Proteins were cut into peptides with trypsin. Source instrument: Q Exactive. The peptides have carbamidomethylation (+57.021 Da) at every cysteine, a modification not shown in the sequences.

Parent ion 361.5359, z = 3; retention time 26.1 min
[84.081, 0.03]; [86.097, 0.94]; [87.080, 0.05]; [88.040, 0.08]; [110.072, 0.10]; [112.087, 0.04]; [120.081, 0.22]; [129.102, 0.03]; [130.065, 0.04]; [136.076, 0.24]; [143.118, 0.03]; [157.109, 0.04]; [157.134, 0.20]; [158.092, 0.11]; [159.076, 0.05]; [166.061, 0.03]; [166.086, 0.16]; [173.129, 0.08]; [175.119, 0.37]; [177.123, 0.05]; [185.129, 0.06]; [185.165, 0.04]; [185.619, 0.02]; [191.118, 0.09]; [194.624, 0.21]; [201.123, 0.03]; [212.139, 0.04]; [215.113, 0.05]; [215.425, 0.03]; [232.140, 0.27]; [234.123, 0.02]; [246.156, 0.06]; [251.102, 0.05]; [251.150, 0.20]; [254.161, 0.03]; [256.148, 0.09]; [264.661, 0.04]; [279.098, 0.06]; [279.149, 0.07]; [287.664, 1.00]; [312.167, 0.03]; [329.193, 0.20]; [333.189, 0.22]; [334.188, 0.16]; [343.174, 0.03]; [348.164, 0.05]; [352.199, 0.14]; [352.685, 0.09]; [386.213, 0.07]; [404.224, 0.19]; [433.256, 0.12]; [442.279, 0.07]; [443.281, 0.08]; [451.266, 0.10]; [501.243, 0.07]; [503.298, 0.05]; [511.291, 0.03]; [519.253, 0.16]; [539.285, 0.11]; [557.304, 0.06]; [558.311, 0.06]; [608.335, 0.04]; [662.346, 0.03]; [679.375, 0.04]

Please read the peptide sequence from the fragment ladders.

The neutral mass is 1081.586 Da for the 3+ precursor at m/z 361.5359.

y series, read from the C-terminus, beginning at water plus a proton (19.018):
y1 175.119: +156.101 = R
y2 232.140: +57.021 = G
y3 333.189: +101.049 = T
y4 404.224: +71.035 = A
y5 519.253: +115.029 = D
Subtract the last y ion from the whole peptide (MH+): 563.34 = an open gap

Series: b; read from: N-terminus; start: a proton (1.007):
b2 251.150: +250.143 = a gap, perhaps H + L/I
b3 352.199: +101.049 = T
b4 451.266: +99.067 = V
b6 679.375: +228.109 = a gap, perhaps D + L/I, or E + V, or M + P

Between the cleavages of b 451.266 and y 519.253, by the precursor mass: 113.08 = L/I

Sequence with mass gaps: <gap 250.143>TVLDATGR. L = Leu or Ile.

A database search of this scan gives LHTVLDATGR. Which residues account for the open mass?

LH accounts for the 250.143 gap (calc. 250.143).
Whole peptide: calculated 1081.588 Da, measured 1081.586.

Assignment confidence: near certain
Fragment matches: 86.097 imm. L/I | 175.119 y1 | 232.140 y2 | 333.189 y3 | 251.150 b2 | 404.224 y4 | 519.253 y5 | 334.188 b3-H2O | 352.199 b3 | 433.256 b4-H2O | 158.092 y1-NH3 | 110.072 imm. H | 451.266 b4 | 88.040 imm. D | 173.129 internal-TV-CO | 501.243 y5-H2O | 386.213 y4-H2O | 215.113 y2-NH3 | 159.076 internal-TG | 112.087 imm. R-NH3 | 157.109 y1-H2O | 679.375 b6 | 201.123 internal-TV